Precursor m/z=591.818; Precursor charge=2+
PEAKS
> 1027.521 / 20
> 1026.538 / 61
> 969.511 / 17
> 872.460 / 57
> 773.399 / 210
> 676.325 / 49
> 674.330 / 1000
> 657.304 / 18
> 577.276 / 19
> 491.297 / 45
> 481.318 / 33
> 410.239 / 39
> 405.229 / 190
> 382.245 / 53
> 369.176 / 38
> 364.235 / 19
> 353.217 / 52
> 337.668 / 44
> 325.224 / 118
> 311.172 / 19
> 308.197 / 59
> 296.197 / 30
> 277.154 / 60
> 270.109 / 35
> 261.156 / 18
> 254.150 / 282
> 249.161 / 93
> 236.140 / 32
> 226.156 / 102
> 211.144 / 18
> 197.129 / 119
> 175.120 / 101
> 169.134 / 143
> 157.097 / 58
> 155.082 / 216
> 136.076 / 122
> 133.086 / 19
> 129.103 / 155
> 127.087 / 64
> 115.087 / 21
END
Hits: {"GVGPVVPGDVMR": "almost certain"}
Modified residues: none
Matched intensity: 80%
Bond coverage: 8 of 11
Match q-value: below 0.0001
From protein: 2-keto-4-pentenoate hydratase (NCU03283, V5IR23)
Protein positions: 199-210
Order not fixed by the main ion series: G1-V2, G8-D9, V10-M11
Peak annotations: 127.087 (int GP-CO), 129.103 (a2), 155.082 (int GP), 157.097 (b2), 169.134 (int PV-CO), 175.120 (y1), 197.129 (int PV), 254.150 (int VGP), 270.109 (int PGD), 296.197 (int PVV), 311.172 (b4), 337.668 (y6++), 353.217 (int VGPV), 369.176 (int VPGD), 382.245 (a5), 405.229 (y3), 410.239 (b5), 491.297 (b6-H2O), 577.276 (y5), 657.304 (y6-NH3), 674.330 (y6), 773.399 (y7), 872.460 (y8), 969.511 (y9), 1026.538 (y10)

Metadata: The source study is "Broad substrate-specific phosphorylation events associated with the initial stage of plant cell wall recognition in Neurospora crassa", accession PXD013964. Species sampled: Neurospora crassa. enzyme=trypsin. The measurements were made on Q Exactive.